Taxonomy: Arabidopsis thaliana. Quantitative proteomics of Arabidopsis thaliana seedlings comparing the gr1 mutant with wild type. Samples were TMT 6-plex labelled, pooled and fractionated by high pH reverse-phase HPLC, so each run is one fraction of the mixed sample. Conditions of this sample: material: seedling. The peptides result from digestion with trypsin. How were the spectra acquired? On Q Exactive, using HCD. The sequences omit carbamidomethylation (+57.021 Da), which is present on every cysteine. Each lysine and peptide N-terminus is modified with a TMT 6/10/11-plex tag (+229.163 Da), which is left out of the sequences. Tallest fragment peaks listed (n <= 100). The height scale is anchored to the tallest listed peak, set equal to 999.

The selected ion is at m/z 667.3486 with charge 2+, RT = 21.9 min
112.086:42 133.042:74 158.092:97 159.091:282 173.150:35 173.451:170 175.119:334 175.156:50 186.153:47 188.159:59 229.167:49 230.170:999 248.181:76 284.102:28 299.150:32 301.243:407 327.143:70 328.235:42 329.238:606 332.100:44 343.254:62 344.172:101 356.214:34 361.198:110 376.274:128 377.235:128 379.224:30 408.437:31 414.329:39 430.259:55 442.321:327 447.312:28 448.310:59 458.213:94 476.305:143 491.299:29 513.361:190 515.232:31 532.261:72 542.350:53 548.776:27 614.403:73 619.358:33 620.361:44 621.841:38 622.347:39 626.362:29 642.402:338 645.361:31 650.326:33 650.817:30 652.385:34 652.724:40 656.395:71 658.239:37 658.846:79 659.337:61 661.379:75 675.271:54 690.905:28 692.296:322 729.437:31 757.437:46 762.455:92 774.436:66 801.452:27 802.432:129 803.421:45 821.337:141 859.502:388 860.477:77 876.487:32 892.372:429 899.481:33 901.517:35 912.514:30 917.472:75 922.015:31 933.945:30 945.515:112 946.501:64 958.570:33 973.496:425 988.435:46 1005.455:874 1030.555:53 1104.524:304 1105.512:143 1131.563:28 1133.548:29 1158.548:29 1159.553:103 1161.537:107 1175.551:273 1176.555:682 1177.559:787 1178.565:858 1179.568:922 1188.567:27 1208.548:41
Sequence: VIAECGNWR - 99%
Formula: C55[13C]4H93N16[15N]O16S; Theoretical neutral mass: 1332.6811 Da; Error: +1.1 ppm; Matched intensity: 47%; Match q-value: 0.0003; From protein: NAD(P)H-quinone oxidoreductase subunit N, chloroplastic (ndhN, Q9LVM2); Position in protein: 184-192; Organism: Arabidopsis thaliana; Precursor neutral mass: 1332.683 Da
Ions assigned:
112.086  imm(R-NH3)
133.042  imm(C(cam))
158.092  y1-NH3+
159.091  imm(W)
175.119  y1+
230.170  intact tag
301.243  a1+
329.238  b1+
332.100  int CGN
344.172  y2-NH3+
361.198  y2+
414.329  a2+
442.321  b2+
458.213  y3-NH3+
513.361  b3+
515.232  y4-NH3+
532.261  y4+
614.403  a4+
642.402  b4+
675.271  y5-NH3+
692.296  y5+
774.436  a5+
802.432  b5+
821.337  y6+
892.372  y7+
973.496  b7+
988.435  y8-NH3+
1005.455  y8+